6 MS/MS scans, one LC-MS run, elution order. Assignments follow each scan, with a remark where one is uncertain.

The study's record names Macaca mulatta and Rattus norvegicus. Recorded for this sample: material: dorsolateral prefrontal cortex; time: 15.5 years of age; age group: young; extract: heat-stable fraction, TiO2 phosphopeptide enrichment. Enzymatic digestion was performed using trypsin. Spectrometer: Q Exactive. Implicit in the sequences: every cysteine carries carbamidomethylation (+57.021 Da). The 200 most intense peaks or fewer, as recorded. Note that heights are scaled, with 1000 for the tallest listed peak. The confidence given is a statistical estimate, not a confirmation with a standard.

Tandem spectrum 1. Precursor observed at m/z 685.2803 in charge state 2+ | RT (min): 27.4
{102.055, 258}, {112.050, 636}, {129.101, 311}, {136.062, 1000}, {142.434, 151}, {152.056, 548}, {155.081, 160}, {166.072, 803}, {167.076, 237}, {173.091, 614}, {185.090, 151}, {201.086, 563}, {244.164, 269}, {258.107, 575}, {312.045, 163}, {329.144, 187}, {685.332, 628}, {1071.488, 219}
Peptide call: AEGAATEEEGT[+79.9663]PK (toss-up, 60%); or AEGAAT[+79.9663]EEEGTPK (long shot, 30%)
The fragments leave the site open.
Measured neutral mass: 1368.546 Da
Ions assigned (first sequence):
- 244.164: y2
- 201.086: b2
- 258.107: b3
- 329.144: b4
- 129.101: y1-H2O
- 1071.488: y11-H3PO4
- 173.091: a2
- 102.055: immonium E

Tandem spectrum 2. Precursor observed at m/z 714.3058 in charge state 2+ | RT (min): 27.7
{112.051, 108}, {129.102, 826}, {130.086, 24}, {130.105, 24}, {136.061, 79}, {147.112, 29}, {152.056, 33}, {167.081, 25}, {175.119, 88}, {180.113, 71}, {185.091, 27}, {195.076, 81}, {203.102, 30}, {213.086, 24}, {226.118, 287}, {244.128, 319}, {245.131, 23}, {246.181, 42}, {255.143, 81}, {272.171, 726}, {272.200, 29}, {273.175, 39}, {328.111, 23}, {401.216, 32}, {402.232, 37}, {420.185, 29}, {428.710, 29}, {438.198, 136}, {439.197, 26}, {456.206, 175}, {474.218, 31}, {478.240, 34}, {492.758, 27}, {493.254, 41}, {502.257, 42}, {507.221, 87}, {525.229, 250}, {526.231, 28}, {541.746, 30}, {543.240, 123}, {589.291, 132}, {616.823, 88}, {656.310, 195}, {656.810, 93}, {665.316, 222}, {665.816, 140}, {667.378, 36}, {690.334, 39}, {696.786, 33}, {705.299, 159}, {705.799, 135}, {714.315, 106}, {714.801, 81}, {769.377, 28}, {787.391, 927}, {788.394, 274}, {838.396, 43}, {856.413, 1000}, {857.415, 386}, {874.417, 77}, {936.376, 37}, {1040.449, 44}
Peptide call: ETDKS[+79.9663]PTSTEPR (near certain, 99%)
Share of listed intensity explained: 63% | Measured neutral mass: 1426.597 Da
Ions assigned:
- 175.119: y1
- 272.171: y2
- 401.216: y3
- 502.257: y4
- 589.291: y5
- 690.334: y6
- 787.391: y7
- 541.746: y9(2+)
- 474.218: b4
- 255.143: y2-NH3
- 769.377: y7-H2O
- 856.413: y8-H3PO4
- 936.376: y8-H2O
- 428.710: y8-H3PO4(2+)
- 492.758: y9-H3PO4(2+)
- 213.086: b2-H2O
- 328.111: b3-H2O
- 456.206: b4-H2O
- 543.240: b5-H3PO4
- 203.102: a2
- 665.316: prec-H3PO4(2+)
- 705.299: prec-H2O(2+)
- 244.128: DK internal
- 245.131: DK internal iso1
- 273.175: y2 iso1
- 665.816: prec-H3PO4(2+) iso1
- 705.799: prec-H2O(2+) iso1
- 788.394: y7 iso1
- 857.415: y8-H3PO4 iso1

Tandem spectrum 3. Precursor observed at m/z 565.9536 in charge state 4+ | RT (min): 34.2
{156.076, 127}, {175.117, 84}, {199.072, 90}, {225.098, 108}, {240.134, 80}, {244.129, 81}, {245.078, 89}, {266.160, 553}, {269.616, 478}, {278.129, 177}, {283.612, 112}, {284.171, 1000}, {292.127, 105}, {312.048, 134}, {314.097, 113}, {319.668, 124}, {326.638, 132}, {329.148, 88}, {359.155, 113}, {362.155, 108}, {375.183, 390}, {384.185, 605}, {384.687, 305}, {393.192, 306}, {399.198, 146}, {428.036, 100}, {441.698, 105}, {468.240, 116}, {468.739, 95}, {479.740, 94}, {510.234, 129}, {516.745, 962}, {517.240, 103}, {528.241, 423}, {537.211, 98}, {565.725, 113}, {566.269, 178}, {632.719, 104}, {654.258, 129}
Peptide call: KDDSHS[+79.9663]AEDS[+79.9663]EDEKEDHK (toss-up, 60%); or KDDS[+79.9663]HSAEDS[+79.9663]EDEKEDHK (long shot, 35%)
The fragments leave the site open.
Measured neutral mass: 2259.785 Da
Ions assigned (first sequence):
- 284.171: y2
- 399.198: y3
- 528.241: y4
- 393.192: y6(2+)
- 244.129: b2
- 359.155: b3
- 292.127: b5(2+)
- 266.160: y2-H2O
- 510.234: y4-H2O
- 319.668: y5-H2O(2+)
- 384.185: y6-H2O(2+)
- 441.698: y7-H2O(2+)
- 283.612: b5-NH3(2+)
- 326.638: b6-H3PO4(2+)
- 362.155: b7-H3PO4(2+)
- 225.098: SH internal
- 245.078: ED internal
- 384.687: y6-H2O(2+) iso1

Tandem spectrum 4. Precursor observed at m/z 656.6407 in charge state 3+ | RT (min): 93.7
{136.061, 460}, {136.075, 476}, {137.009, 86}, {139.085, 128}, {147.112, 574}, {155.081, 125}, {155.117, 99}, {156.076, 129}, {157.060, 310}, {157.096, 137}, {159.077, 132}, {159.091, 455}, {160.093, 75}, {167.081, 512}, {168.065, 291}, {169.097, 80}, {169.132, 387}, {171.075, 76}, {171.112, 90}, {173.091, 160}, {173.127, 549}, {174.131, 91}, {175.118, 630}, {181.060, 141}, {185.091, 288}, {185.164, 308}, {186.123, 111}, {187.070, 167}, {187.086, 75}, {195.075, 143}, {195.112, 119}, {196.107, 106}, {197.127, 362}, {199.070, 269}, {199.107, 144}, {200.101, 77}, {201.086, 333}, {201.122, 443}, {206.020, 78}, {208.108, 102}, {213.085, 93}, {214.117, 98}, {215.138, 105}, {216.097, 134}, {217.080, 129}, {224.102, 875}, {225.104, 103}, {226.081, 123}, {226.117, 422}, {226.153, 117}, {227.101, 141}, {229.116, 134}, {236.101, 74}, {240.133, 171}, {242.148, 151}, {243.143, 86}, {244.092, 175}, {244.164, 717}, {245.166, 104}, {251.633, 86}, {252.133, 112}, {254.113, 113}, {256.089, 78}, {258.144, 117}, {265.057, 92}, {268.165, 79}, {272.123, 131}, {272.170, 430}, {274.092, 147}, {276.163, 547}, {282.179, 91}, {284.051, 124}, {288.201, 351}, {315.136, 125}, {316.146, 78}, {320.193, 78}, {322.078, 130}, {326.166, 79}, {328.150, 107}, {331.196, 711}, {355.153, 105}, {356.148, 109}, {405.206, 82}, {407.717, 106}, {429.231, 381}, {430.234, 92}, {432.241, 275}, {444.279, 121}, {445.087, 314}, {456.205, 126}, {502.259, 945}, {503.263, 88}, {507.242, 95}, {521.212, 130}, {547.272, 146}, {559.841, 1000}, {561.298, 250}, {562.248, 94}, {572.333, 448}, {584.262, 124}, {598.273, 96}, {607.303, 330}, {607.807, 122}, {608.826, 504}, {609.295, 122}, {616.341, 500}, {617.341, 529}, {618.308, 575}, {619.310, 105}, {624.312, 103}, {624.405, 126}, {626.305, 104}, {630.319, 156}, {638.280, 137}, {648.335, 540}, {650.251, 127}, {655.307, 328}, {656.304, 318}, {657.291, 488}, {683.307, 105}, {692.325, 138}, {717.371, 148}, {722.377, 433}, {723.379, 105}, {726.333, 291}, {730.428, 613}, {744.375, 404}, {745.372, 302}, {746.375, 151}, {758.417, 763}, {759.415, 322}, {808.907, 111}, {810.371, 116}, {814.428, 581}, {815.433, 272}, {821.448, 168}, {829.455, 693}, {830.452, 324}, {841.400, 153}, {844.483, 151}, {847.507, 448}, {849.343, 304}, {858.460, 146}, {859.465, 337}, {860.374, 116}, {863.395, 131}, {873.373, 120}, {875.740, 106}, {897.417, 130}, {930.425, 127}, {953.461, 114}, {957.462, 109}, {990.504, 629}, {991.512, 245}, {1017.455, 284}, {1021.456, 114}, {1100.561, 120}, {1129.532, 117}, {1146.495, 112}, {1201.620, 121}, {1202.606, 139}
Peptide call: SS[+79.9663]PETGKTGDVAWQISPK (toss-up, 45%); or SSPET[+79.9663]GKTGDVAWQISPK (long shot, 35%); or S[+79.9663]SPETGKTGDVAWQISPK (long shot, 10%); or SSPETGKT[+79.9663]GDVAWQISPK (long shot, 5%)
The fragments leave the site open.
Measured neutral mass: 1966.900 Da
Ions assigned (first sequence):
- 147.112: y1
- 244.164: y2
- 331.196: y3
- 444.279: y4
- 572.333: y5
- 758.417: y6
- 829.455: y7
- 1100.561: y10
- 1201.620: y11
- 808.907: y15(2+)
- 226.153: y2-H2O
- 157.096: y3-H2O(2+)
- 157.060: b2-H3PO4
- 254.113: b3-H3PO4
- 159.091: immonium W
- 160.093: immonium W iso1
- 245.166: y2 iso1
- 759.415: y6 iso1
- 830.452: y7 iso1

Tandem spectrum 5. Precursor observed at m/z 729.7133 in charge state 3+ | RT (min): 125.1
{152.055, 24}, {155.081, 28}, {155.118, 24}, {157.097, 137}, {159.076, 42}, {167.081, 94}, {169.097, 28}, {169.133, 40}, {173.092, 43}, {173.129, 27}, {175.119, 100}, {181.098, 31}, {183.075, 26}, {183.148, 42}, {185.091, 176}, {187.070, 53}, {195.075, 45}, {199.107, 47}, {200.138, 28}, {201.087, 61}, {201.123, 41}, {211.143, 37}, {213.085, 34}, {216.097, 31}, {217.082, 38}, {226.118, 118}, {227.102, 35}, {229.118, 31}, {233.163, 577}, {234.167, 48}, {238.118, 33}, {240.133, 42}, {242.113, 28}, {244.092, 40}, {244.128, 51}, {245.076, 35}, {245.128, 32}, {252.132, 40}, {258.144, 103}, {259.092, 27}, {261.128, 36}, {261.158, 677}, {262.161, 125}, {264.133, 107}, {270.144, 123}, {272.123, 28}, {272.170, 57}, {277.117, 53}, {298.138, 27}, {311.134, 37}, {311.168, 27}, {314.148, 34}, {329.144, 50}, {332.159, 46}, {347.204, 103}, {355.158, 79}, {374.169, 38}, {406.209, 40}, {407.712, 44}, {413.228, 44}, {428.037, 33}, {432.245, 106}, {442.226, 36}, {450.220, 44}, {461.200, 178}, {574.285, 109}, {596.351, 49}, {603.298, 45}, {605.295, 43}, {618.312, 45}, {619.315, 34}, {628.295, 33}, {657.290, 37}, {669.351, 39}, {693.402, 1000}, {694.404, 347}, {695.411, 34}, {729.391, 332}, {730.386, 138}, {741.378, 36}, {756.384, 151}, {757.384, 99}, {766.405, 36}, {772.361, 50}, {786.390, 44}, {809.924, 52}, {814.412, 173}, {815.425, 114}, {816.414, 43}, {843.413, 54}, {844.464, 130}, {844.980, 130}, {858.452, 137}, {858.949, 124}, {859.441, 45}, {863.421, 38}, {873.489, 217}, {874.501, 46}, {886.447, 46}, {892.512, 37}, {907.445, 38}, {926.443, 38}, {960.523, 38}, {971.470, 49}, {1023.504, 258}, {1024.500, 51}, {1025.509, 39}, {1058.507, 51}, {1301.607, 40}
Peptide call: IFLPSGSLADKSPT[+79.9663]PPNLPR (very likely, 95%)
Share of listed intensity explained: 52% | Measured neutral mass: 2186.118 Da
Ions assigned:
- 175.119: y1
- 272.170: y2
- 596.351: y5
- 693.402: y6
- 347.204: y6(2+)
- 971.470: y8
- 1058.507: y9
- 1301.607: y11
- 907.445: y17(2+)
- 605.295: y17(3+)
- 261.158: b2
- 873.489: y8-H3PO4
- 960.523: y9-H3PO4
- 766.405: y15-H3PO4(2+)
- 809.924: y16-H3PO4(2+)
- 858.452: y17-H3PO4(2+)
- 233.163: a2
- 157.097: PS-CO internal
- 159.076: AD-CO internal
- 167.081: PS-H2O internal
- 173.129: SL-CO internal
- 183.148: LP-CO internal
- 185.091: PS internal
- 187.070: AD internal
- 201.123: SL internal
- 211.143: LP internal
- 240.133: GSL-H2O internal
- 242.113: PSG internal
- 244.128: DK internal
- 258.144: GSL internal
- 329.144: PSGS internal
- 442.226: PSGSL internal
- 234.167: a2 iso1
- 262.161: b2 iso1
- 694.404: y6 iso1
- 695.411: y6 iso2
- 858.949: y17-H3PO4(2+) iso1

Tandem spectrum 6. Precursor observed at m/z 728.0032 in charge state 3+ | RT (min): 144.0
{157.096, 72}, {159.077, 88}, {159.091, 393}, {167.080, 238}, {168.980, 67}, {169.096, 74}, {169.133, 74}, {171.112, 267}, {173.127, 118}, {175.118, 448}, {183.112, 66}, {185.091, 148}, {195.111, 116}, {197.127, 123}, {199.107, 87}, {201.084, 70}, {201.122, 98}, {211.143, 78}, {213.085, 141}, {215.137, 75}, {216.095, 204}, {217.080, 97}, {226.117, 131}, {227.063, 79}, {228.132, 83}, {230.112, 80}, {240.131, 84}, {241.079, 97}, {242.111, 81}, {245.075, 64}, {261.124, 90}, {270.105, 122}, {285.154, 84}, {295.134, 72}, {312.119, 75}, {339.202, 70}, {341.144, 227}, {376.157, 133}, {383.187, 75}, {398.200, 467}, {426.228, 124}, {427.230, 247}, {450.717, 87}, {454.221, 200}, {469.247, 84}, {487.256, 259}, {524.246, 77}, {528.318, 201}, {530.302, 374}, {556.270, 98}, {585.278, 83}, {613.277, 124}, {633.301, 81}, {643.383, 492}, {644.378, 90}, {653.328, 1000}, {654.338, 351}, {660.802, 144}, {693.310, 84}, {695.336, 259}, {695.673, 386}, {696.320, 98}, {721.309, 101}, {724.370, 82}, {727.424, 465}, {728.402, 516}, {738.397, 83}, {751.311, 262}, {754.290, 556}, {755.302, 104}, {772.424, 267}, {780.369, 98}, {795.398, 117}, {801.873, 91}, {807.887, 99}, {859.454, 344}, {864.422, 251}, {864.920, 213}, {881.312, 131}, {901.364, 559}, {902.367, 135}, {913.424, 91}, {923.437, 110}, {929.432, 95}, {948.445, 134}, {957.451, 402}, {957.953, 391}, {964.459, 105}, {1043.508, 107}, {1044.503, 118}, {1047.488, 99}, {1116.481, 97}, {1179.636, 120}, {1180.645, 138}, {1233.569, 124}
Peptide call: GLGEHRDYLS[+79.9663]DSELNQLR (near certain, 99%)
Share of listed intensity explained: 26% | Measured neutral mass: 2180.988 Da
Ions assigned:
- 175.118: y1
- 530.302: y4
- 643.383: y5
- 772.424: y6
- 859.454: y7
- 171.112: b2
- 228.132: b3
- 383.187: b7(2+)
- 957.451: y8-NH3
- 1043.508: y9-H3PO4
- 864.422: y14-H3PO4(2+)
- 633.301: b6-NH3
- 613.277: b11-H3PO4(2+)
- 721.309: b13-H3PO4(2+)
- 695.336: prec-H3PO4(3+)
- 695.673: prec-H3PO4(3+) iso1
- 864.920: y14-H3PO4(2+) iso1
- 1044.503: y9-H3PO4 iso1